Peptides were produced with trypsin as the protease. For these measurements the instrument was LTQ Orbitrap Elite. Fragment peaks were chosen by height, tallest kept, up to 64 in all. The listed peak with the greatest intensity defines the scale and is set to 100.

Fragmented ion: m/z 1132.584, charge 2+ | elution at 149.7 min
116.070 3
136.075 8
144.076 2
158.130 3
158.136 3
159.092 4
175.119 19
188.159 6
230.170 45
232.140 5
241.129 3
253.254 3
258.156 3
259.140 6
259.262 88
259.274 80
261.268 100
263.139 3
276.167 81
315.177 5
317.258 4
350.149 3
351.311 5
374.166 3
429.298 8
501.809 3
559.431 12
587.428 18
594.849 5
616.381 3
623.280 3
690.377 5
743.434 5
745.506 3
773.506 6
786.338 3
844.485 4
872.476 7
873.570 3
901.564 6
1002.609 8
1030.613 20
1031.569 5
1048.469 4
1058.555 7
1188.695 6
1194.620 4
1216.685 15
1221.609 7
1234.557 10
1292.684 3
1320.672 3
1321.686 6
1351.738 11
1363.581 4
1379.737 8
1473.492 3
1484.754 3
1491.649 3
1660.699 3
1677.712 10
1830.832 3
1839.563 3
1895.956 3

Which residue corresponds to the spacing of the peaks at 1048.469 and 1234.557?
The match is tryptophan (W): gap 186.088, residue mass 186.079.

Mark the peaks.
[(136.075, "Y immonium"), (159.092, "W immonium"), (175.119, "y1"), (230.170, "tag ion"), (258.156, "y2-H2O"), (259.140, "y2-NH3"), (276.167, "y2"), (374.166, "y3-NH3"), (559.431, "a1"), (587.428, "b1"), (623.280, "y5"), (690.377, "b6^2"), (745.506, "a2"), (773.506, "b2"), (786.338, "y6"), (873.570, "a3"), (901.564, "b3"), (1002.609, "a4"), (1030.613, "b4"), (1048.469, "y8"), (1188.695, "a5"), (1216.685, "b5"), (1234.557, "y9"), (1363.581, "y10"), (1379.737, "b6"), (1491.649, "y11"), (1660.699, "y12-NH3"), (1677.712, "y12")]

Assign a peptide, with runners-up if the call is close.
[+229.1629]-K[+229.1629]WQEWYVYMTDTR
Chance of being right: 99%

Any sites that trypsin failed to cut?
1 in total, after K1.

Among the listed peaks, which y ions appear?
y1, y2, y5, y6, y8, y9, y10, y11 and y12.

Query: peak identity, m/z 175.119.
Identity of m/z 175.119: y1 - the last residue (R), charge 1+.

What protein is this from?
Uncharacterized protein (MGAL_10B015329, A0A8B6FEK6), residues 91 to 103.